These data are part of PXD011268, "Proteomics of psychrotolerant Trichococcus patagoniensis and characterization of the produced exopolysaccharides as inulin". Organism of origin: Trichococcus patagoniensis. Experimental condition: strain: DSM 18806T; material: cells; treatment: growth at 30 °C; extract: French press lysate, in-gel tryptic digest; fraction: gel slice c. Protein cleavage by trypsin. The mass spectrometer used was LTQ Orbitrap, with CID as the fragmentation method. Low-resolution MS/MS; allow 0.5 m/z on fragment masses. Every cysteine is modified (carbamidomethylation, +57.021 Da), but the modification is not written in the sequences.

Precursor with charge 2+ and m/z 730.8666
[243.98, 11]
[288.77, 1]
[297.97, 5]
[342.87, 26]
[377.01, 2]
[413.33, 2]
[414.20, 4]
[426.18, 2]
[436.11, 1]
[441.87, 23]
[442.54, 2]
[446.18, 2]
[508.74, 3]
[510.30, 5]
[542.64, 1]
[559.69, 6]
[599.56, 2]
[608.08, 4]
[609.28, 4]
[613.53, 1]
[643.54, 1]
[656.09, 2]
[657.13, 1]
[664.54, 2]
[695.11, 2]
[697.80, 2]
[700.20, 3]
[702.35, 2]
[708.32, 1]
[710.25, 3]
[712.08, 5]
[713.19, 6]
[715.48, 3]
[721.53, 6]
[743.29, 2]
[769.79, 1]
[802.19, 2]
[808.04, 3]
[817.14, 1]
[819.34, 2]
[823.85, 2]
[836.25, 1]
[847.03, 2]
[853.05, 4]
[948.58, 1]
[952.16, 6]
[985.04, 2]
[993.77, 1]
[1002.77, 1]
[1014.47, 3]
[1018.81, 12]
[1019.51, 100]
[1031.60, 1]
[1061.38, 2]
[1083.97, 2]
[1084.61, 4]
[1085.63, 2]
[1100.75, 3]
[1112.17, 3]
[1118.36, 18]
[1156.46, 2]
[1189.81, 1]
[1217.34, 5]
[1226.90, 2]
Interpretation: GWVVPNSIVCDSK (prob. 0.99)
Chemical formula: C64H101N17O20S; Mass error: +3.9 ppm; Intensity explained: 66%; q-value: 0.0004; Measured neutral mass: 1459.719 Da
Fragment annotation: 243.98 = b2+; 342.87 = b3+; 441.87 = b4+; 508.74 = y4+; 559.69 = y10++; 608.08 = y5+; 712.08 = a7+; 721.53 = prec-H2O++; 808.04 = y7+; 853.05 = b8+; 952.16 = b9+; 1019.51 = y9+; 1112.17 = b10+; 1118.36 = y10+; 1217.34 = y11+